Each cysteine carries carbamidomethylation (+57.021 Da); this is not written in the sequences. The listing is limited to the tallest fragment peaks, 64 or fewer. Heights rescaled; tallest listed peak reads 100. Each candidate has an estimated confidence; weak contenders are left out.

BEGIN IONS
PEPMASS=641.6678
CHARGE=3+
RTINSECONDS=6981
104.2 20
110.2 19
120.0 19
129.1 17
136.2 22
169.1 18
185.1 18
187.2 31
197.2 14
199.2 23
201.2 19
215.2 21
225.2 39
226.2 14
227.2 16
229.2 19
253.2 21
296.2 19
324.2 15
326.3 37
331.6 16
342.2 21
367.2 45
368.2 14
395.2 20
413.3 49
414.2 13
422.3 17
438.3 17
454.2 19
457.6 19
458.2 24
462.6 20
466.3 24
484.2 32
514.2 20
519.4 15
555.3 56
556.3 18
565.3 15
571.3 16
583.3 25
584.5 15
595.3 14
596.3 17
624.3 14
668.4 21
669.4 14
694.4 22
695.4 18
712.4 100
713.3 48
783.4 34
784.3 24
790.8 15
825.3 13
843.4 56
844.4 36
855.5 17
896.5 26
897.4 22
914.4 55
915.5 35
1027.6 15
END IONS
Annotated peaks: y3 = 326.3, y4 = 413.3, y5 = 484.2, y6 = 555.3, y7 = 668.4, y8 = 783.4, y9 = 896.5, b2 = 253.2, b3 = 367.2, b4 = 454.2, b5 = 583.3, b6 = 712.4, b7 = 843.4, b8 = 914.4, b9 = 1027.6, b9²⁺ = 514.2, y4-H2O = 395.2, y5-H2O = 466.3, b5-H2O = 565.3, b6-H2O = 694.4, a2 = 225.2, imm. M = 104.2, imm. H = 110.2, b3 isotope = 368.2, y4 isotope = 414.2, y6 isotope = 556.3, b6 isotope = 713.3, b7 isotope = 844.4, b8 isotope = 915.5
Best candidate: [Delta:H(2)C(2)]-LLNSEEMALLDIAASHVA
Confidence: good
Not ruled out: n/a
Modifications: an acetaldehyde adduct on the N-terminus
Monoisotopic mass: 1921.9819 Da
Mass error: -0.2 ppm
Explained intensity: 60%
Bond coverage: 14 of 17
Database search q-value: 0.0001
Measured neutral mass: 1921.982 Da
Order taken from the database: L1-L2, H16-A18

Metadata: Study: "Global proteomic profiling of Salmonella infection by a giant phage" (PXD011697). Organism: Salmonella phage SPN3US. Recorded for this sample: material: cells; medium: M9CA medium with glucose. Protein digestion was performed with trypsin. These spectra were measured on Orbitrap Fusion Lumos. MS2 resolution: low (0.5 m/z tolerance).